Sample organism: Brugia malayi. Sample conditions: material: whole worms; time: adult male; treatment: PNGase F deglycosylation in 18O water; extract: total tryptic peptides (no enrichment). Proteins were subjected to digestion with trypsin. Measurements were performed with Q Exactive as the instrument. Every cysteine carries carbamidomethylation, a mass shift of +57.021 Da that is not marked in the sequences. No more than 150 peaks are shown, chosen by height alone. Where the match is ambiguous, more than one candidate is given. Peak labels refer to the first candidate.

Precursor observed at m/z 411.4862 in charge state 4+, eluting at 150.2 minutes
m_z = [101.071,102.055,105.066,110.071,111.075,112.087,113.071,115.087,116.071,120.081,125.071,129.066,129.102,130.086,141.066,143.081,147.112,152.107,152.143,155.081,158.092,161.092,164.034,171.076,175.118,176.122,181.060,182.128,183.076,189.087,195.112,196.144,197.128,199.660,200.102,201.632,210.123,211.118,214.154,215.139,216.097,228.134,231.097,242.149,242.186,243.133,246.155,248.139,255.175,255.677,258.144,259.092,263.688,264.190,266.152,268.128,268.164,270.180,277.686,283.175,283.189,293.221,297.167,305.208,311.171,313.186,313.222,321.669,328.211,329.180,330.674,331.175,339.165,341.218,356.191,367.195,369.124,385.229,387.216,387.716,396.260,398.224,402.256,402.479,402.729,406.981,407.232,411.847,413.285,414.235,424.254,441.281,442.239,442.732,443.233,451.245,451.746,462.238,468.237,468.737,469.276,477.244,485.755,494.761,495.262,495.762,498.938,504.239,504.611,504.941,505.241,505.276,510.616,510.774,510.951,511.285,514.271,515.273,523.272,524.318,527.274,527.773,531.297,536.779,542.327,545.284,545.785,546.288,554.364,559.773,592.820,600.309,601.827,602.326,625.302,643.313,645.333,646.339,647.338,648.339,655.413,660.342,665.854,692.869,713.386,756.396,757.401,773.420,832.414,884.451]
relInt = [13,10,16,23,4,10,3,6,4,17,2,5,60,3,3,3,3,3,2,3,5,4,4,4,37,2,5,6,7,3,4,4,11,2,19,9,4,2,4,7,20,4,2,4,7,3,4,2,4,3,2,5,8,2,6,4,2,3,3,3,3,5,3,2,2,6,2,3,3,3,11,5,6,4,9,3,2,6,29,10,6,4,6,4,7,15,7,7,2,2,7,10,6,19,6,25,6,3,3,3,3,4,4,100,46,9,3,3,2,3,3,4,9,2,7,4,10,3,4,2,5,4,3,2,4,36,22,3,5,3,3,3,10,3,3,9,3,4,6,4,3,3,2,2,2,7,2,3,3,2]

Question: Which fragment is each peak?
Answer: 175.12 [y1], 402.26 [y3], 201.63 [y3++], 531.30 [y4], 266.15 [y4++], 660.34 [y5], 330.67 [y5++], 773.42 [y6], 387.22 [y6++], 451.25 [y7++], 494.76 [y8++], 545.28 [y9++], 601.83 [y10++], 665.85 [y11++], 510.62 [y13+++], 242.19 [b2], 313.22 [b3], 441.28 [b4], 554.36 [b5], 277.69 [b5++], 655.41 [b6], 328.21 [b6++], 158.09 [y1-NH3], 385.23 [y3-NH3], 514.27 [y4-NH3], 643.31 [y5-NH3], 321.67 [y5-H2O++], 756.40 [y6-NH3], 884.45 [y7-NH3], 442.24 [y7-H2O++], 442.73 [y7-NH3++], 485.76 [y8-H2O++], 592.82 [y10-H2O++], 424.25 [b4-NH3], 413.29 [a4], 406.98 [prec-H2O++++], 407.23 [prec-NH3++++], 161.09 [TS-CO internal], 171.08 [TS-H2O internal], 189.09 [TS internal], 197.13 [LT-H2O internal], 200.10 [AQ internal], 214.15 [QL-CO internal], 215.14 [LT internal], 216.10 [SQ internal], 231.10 [EE-CO internal], 242.15 [QL internal], 243.13 [LE internal], 259.09 [EE internal], 311.17 [SQL-H2O internal], 313.19 [AQL internal], 329.18 [SQL internal], 414.24 [AQLT internal], 101.07 [immonium Q], 102.06 [immonium E], 112.09 [immonium R-NH3], 176.12 [y1 isotope], 331.18 [y5++ isotope], 387.72 [y6++ isotope], 443.23 [y7-NH3++ isotope], 451.75 [y7++ isotope], 495.26 [y8++ isotope], 495.76 [y8++ 2nd isotope], 510.95 [y13+++ isotope], 511.29 [y13+++ 2nd isotope], 515.27 [y4-NH3 isotope], 545.79 [y9++ isotope], 546.29 [y9++ 2nd isotope], 602.33 [y10++ isotope], 757.40 [y6-NH3 isotope]

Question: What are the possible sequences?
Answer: LKAQLTSQLEEARR, confident, 99%

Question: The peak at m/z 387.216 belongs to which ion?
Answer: mz=387.216; ion=y6++; description=the last 6 residues (LEEARR), charge 2+